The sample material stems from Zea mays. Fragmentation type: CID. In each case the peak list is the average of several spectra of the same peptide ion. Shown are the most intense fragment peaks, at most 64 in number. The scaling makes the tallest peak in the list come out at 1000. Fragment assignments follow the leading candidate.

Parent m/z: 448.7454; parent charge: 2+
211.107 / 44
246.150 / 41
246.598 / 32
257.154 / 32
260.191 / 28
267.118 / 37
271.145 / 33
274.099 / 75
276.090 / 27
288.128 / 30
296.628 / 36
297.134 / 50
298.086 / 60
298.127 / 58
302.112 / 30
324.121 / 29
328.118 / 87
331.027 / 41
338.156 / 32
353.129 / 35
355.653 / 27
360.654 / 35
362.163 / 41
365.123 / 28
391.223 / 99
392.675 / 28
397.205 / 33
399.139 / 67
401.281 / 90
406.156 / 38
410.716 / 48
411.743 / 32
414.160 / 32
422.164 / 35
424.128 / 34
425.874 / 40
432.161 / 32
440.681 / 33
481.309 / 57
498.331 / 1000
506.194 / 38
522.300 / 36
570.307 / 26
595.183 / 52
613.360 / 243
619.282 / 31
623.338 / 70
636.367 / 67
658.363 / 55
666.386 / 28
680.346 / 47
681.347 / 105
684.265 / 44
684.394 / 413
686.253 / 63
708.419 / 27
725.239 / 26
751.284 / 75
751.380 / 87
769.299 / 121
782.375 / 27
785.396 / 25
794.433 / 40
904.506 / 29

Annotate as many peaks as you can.
401.281 (y3 +LLR), 498.331 (y4 +P), 613.360 (y5 +D), 684.394 (y6 +A), 391.223 (y7²⁺ +P), 399.139 (b4), 481.309 (y4-NH3), 666.386 (y6-H2O), 397.205 (internal ADPL)

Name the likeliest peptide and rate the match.
DPADPLLR, probability 99%

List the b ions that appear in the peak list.
b4.

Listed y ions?
y3, y4, y5, y6 and y7.